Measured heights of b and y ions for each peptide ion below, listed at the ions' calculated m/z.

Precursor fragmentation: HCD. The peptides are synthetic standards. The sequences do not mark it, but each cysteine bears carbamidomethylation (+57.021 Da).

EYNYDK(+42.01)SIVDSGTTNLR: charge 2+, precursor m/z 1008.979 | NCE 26
175.119:7 [y1]
288.203:5 [y2]
293.113:7 [b2]
402.246:6 [y3]
407.156:18 [b3]
503.294:9 [y4]
570.219:6 [b4]
604.341:5 [y5]
661.363:17 [y6]
685.246:6 [b5]
748.395:38 [y7]
855.352:14 [b6]
862.926:5 [y15++]
863.422:82 [y8]
942.384:5 [b7]
962.490:100 [y9]
1055.468:4 [b8]
1075.574:38 [y10]
1154.536:6 [b9]
1162.606:81 [y11]
1332.712:28 [y12]
1447.739:34 [y13]
1610.802:11 [y14]

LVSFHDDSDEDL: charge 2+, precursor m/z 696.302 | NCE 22
132.102:21 [y1]
213.160:38 [b2]
247.129:55 [y2]
300.192:4 [b3]
376.171:4 [y3]
491.198:2 [y4]
508.720:5 [b9++]
573.241:14 [b10++]
584.319:3 [b5]
590.225:4 [y10++]
630.754:100 [b11++]
639.760:2 [y11++]
814.373:6 [b7]
901.405:8 [b8]
945.343:2 [y8]
1016.432:22 [b9]
1092.412:3 [y9]
1145.475:66 [b10]
1179.444:55 [y10]
1260.501:50 [b11]
1278.512:5 [y11]

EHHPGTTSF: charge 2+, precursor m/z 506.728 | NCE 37
166.086:96 [y1]
253.118:49 [y2]
267.109:43 [b2]
279.625:5 [b5++]
354.166:7 [y3]
404.168:100 [b3]
558.242:4 [b5]
609.288:5 [y6]
659.290:4 [b6]
760.337:3 [b7]

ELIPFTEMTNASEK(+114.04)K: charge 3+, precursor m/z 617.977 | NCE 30
147.113:12 [y1]
243.134:77 [b2]
356.218:9 [b3]
389.251:16 [y2]
518.293:11 [y3]
605.325:38 [y4]
626.796:5 [y10++]
676.362:23 [y5]
700.330:4 [y11++]
748.856:100 [y12++]
790.405:26 [y6]
805.398:16 [y13++]
830.429:4 [b7]
891.453:26 [y7]
1022.494:17 [y8]
1151.536:7 [y9]
1252.584:15 [y10]
1399.652:4 [y11]